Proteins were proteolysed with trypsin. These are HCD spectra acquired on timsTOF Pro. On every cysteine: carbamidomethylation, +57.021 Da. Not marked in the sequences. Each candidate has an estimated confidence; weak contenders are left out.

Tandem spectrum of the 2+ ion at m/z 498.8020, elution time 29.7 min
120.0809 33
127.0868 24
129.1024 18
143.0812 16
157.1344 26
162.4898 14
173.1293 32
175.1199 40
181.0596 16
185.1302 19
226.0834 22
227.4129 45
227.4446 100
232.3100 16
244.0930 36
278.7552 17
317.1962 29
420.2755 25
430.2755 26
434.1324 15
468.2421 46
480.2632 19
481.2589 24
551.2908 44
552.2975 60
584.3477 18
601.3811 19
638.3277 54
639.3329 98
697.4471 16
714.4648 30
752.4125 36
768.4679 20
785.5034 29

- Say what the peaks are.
  175.1199 (y1 +R) | 317.1962 (y3 +AA) | 430.2755 (y4 +L) | 601.3811 (y5 +K[+43.0058]) | 714.4648 (y6 +L) | 785.5034 (y7 +A)

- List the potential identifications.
  NPALK[+43.0058]LAAR, 90%